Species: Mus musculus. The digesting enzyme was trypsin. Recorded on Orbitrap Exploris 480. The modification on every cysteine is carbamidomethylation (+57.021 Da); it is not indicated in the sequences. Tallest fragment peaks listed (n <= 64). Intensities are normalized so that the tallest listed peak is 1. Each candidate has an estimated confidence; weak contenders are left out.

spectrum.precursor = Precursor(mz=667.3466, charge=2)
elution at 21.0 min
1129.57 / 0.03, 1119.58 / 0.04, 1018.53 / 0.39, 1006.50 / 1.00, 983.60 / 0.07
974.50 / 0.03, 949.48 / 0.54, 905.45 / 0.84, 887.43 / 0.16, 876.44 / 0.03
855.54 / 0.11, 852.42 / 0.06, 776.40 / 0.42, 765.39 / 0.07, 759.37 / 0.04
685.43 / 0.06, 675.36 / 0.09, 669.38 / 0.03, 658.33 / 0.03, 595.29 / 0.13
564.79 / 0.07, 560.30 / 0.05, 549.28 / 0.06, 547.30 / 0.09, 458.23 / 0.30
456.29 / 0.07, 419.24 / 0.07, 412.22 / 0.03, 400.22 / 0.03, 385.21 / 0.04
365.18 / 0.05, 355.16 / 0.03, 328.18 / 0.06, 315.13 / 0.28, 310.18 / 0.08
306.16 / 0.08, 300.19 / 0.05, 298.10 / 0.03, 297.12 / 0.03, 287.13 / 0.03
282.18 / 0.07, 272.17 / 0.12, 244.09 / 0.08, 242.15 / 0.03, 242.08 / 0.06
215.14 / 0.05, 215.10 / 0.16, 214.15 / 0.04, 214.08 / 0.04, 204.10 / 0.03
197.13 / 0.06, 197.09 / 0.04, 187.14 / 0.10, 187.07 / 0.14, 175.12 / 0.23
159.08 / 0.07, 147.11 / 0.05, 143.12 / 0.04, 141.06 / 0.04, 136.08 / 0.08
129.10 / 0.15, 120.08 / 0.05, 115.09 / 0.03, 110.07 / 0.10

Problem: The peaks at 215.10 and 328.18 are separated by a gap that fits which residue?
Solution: Between the peaks lies a gap of 113.08, matching leucine or isoleucine (L/I), for which the residue mass is 113.08.

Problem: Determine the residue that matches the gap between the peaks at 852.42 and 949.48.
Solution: The interval measures 97.06 and matches proline (P), residue mass 97.05.

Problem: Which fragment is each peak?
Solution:
- 110.07: immonium H
- 159.08: internal GE-CO
- 175.12: y1
- 187.07: internal GE
- 187.14: internal TI-CO
- 197.09: b2-H2O
- 197.13: internal TI-H2O
- 215.10: b2
- 215.14: internal TI
- 287.13: y2-NH3
- 300.19: a3
- 310.18: b3-H2O
- 328.18: b3
- 385.21: b4
- 458.23: y4
- 560.30: y11 2+
- 595.29: y5
- 658.33: prec-H2O 2+
- 765.39: y7
- 852.42: y8
- 876.44: b9
- 949.48: y9
- 1006.50: y10
- 1119.58: y11

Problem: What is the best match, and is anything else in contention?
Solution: [Acetyl]-ATIGPSGLHPGER [0.99]

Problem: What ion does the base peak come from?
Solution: The ion y10 accounts for m/z 1006.50: the last 10 residues (GPSGLHPGER), charge 1+.

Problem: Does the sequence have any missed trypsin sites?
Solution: Zero.

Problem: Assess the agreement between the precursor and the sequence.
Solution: Theoretical m/z = 667.3466, thus error = 0.0 ppm.

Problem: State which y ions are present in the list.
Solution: y1, y4, y5, y7, y8, y9, y10 and y11.